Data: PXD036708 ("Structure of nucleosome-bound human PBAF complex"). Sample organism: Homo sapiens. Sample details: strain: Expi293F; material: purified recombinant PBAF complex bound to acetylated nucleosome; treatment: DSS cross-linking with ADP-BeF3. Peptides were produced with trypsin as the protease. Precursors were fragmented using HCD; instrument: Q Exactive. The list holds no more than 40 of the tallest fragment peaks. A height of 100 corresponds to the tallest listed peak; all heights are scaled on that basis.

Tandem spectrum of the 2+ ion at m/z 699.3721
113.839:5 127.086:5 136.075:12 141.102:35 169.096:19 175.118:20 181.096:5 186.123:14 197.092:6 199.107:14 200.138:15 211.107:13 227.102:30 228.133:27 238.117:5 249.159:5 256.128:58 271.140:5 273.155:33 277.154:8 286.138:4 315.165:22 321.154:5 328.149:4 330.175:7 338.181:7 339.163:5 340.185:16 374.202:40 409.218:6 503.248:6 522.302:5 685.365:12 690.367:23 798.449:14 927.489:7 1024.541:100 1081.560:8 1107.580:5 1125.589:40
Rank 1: SK(cam)TPEIYLAYR
Confidence in the match: 40%
Alternatives: (cam)-SKTPEIYLAYR - 30%
The fragments leave the site open.
Precursor neutral mass: 1396.730 Da
Annotated peaks under the best match:
113.839 5 unknown
127.086 5 unknown
136.075 12 imm Y
141.102 35 unknown
169.096 19 unknown
175.118 20 y1
181.096 5 internal TP-H2O
186.123 14 unknown
197.092 6 unknown
199.107 14 internal TP
200.138 15 unknown
211.107 13 unknown
227.102 30 internal PE
228.133 27 unknown
238.117 5 unknown
249.159 5 internal IY-CO
256.128 58 b2-NH3
271.140 5 unknown
273.155 33 b2
277.154 8 internal IY
286.138 4 unknown
315.165 22 unknown
321.154 5 y2-NH3
328.149 4 internal TPE
330.175 7 unknown
338.181 7 y2
339.163 5 unknown
340.185 16 internal PEI
374.202 40 b3
409.218 6 y3
503.248 6 internal PEIY
522.302 5 y4
685.365 12 y5
690.367 23 prec-H2O++
798.449 14 y6
927.489 7 y7
1024.541 100 y8
1081.560 8 unknown
1107.580 5 y9-H2O
1125.589 40 y9